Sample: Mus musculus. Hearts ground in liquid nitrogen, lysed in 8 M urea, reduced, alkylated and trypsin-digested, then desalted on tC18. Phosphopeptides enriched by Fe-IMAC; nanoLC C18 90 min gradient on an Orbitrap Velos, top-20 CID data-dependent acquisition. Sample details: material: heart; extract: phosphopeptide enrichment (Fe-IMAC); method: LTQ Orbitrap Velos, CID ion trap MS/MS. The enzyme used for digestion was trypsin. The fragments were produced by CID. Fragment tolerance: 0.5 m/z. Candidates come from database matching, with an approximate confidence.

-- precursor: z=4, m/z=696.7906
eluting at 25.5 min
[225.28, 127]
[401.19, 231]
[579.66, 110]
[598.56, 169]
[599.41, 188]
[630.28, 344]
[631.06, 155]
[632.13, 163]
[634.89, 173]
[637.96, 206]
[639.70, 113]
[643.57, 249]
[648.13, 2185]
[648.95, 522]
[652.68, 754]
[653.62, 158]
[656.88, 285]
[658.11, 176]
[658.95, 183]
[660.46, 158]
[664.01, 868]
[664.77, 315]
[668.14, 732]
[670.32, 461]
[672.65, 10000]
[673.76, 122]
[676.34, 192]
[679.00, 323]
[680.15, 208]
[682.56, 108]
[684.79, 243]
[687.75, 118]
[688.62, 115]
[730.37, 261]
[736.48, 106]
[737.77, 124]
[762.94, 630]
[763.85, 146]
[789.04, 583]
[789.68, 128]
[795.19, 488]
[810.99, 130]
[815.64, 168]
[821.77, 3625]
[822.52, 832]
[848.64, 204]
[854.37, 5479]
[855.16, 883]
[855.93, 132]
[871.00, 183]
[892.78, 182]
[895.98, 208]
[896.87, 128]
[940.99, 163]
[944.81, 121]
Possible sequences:
* SHPRPAEEYEDDAERRS(+79.97)PT(+79.97)PER, speculative, 35%
* S(+79.97)HPRPAEEYEDDAERRS(+79.97)PTPER, speculative, 30%
* SHPRPAEEY(+79.97)EDDAERRS(+79.97)PTPER, speculative, 20%
* S(+79.97)HPRPAEEYEDDAERRSPT(+79.97)PER, speculative, 5%
The doubt is over which residue is modified.
Organism: Mus musculus
Annotated peaks under the best match:
* 672.65 = precursor-H3PO4(4+)
* 854.37 = y20(3+)
* 821.77 = y19(3+)
* 648.13 = b11-NH3(2+)
* 401.19 = y3